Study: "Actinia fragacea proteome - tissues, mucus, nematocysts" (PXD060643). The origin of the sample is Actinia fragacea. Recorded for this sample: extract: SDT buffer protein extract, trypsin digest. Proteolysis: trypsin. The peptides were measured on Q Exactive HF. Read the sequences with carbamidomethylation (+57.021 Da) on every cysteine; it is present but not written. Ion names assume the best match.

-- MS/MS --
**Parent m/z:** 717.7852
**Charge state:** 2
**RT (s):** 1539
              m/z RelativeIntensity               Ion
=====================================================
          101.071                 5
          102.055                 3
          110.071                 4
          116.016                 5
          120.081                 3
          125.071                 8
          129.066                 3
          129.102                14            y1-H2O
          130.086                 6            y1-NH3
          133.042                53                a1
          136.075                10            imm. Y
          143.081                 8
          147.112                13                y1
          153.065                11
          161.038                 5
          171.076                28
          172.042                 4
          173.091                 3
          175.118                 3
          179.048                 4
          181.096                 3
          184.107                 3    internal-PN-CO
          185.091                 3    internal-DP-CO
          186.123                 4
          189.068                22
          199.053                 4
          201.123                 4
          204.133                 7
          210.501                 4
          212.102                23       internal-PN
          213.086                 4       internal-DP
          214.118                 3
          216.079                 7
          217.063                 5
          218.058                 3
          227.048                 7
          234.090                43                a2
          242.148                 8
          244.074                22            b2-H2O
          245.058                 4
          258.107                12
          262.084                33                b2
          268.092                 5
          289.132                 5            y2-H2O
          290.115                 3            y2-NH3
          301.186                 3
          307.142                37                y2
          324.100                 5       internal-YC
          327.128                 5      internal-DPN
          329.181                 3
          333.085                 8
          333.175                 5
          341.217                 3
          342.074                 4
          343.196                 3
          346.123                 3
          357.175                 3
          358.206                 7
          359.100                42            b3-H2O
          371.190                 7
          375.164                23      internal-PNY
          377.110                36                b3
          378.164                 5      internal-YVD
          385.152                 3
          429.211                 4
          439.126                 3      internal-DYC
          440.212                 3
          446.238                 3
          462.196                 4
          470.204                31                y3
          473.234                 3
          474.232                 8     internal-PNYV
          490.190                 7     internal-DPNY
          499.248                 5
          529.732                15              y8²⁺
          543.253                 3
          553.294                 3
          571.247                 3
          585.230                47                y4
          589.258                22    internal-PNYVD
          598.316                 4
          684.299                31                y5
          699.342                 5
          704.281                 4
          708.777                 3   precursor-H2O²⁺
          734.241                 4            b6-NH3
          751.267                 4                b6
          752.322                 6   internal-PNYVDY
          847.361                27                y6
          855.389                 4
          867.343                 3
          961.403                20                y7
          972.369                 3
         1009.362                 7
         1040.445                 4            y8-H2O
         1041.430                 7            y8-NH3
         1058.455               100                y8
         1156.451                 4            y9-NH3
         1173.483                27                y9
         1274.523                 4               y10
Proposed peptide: CTDPNYVDYCK
P(correct): 0.99
PTMs: only the fixed ones; Molecular formula: C60H87N15O22S2; Share of listed intensity explained: 71%; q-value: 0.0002; Protein match: Metalloendopeptidase (LOC116290089, A0A6P8HBG8); Residues: 582-592; Observed mass: 1433.556 Da